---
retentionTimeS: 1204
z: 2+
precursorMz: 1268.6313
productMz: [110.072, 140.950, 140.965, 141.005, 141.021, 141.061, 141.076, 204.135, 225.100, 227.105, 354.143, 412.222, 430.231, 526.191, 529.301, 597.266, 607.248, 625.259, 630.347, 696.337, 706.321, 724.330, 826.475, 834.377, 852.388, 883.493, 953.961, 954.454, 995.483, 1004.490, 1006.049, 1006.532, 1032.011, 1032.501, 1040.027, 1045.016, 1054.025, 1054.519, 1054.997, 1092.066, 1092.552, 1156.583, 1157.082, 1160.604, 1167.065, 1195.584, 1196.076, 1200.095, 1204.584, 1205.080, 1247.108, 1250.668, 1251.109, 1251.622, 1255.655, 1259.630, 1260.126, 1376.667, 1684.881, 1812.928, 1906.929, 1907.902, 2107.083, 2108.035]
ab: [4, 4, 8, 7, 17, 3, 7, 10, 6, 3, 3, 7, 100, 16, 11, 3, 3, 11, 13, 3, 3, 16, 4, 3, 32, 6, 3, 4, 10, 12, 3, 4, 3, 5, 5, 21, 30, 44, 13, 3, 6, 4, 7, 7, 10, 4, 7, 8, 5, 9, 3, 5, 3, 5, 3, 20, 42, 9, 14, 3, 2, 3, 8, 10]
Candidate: HSEGDVVQPGVRDNYGPVTVPEGK, 0.99
Molecular formula: C109H170N32O38
Calculated monoisotopic mass: 2535.2354 Da
Precursor error: +5.0 ppm
Share of listed intensity explained: 79%
Backbone bonds with an ion: 15 of 23
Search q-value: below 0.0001
Protein match: Signal peptidase I (lepB, Q72E75)
Observed mass: 2535.248 Da
Residues the ladder does not order: G4-D5, P9-D13, N14-Y15, P17-V18, P21-E22
What each peak is:
y2	204.135
y4	430.231
y5	529.301
y6	630.347
y8	826.475
y9	883.493
y11	1160.604
y16	1684.881
y17	1812.928
y19(2+)	1006.049
y21(2+)	1092.066
y22(2+)	1156.583
y23(2+)	1200.095
b2	225.100
b3	354.143
b5	526.191
b6	625.259
b7	724.330
b8	852.388
b13	1376.667
b18	1906.929
b18(2+)	953.961
b19(2+)	1004.490
b20(2+)	1054.025
b22(2+)	1167.065
b23(2+)	1195.584
y4-H2O	412.222
b6-H2O	607.248
b7-H2O	706.321
b8-H2O	834.377
b19-H2O(2+)	995.483
b20-H2O(2+)	1045.016
a6	597.266
a7	696.337
p-H2O(2+)	1259.630
p-NH3(2+)	1260.126
int. PE	227.105
imm. H	110.072
b20(2+) M+1	1054.519
y22(2+) M+1	1157.082
b23(2+) M+1	1196.076

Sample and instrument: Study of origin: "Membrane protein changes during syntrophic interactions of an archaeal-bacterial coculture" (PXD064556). The study's record names Nitratidesulfovibrio vulgaris str. Hildenborough and Methanococcus maripaludis S2. Sample conditions: material: whole cells; medium: CCMA medium, anaerobic, 37 °C; time: stationary phase. Enzymatic digestion was performed using trypsin. Acquired on Orbitrap Exploris 480 with HCD.